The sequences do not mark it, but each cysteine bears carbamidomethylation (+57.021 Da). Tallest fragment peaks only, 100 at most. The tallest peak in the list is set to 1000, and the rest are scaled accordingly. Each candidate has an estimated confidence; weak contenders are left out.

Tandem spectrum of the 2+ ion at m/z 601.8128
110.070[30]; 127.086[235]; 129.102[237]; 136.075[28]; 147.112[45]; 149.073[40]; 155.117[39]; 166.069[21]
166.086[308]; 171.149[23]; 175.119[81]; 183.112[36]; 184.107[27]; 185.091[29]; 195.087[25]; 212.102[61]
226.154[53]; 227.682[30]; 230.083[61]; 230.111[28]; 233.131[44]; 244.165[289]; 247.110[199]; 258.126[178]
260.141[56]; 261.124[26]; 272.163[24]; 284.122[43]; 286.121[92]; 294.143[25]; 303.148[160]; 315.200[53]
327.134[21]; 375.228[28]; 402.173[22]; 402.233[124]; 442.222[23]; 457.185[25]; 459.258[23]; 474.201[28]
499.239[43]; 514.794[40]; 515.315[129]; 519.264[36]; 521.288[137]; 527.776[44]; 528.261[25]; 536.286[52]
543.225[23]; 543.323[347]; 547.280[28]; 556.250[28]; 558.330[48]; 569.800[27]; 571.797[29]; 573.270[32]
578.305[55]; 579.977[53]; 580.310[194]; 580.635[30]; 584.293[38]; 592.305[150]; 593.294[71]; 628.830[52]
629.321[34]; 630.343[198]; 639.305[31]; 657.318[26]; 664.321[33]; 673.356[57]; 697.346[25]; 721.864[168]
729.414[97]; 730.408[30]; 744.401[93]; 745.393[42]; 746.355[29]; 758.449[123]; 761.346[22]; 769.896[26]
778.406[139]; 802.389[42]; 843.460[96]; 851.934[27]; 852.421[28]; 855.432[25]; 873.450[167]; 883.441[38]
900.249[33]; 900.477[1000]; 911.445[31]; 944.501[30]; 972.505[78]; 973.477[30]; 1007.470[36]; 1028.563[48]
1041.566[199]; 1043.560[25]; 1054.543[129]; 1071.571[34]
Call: MK[Carbamyl]GNVDISAPK
ID confidence: 90%
Runners-up: n/a
Mods: carbamylation on K2; Calculated mass: 1201.6125 Da; Precursor error: -1.2 ppm; Intensity explained: 39%; Bond coverage: 10 of 10; From protein: Neuroblast differentiation-associated protein AHNAK (AHNAK, Q09666); Position in protein: 1081-1091; Measured neutral mass: 1201.611 Da; Stretches of unproven order: none
Matched peaks:
129.102,y1-H2O
147.112,y1
226.154,y2-H2O
244.165,y2
286.121,b2-NH3
303.148,b2
315.200,y3
402.233,y4
442.222,y9-NH3²⁺
457.185,b4-NH3
515.315,y5
527.776,y10-NH3²⁺
536.286,y10²⁺
556.250,b5-NH3
573.270,b5
593.294,parent-NH3²⁺
630.343,y6
729.414,y7
843.460,y8
883.441,y9-NH3
900.477,y9
1054.543,y10-NH3
1071.571,y10

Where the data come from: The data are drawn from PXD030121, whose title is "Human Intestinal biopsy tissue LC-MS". The biological material was derived from Homo sapiens. Sample conditions: material: colon biopsy tissue; clinical group: severe ulcerative colitis; treatment: none (no infliximab history). Peptides were produced with trypsin as the protease. Mass spectrometer: Orbitrap Exploris 480. Fragmentation method: HCD.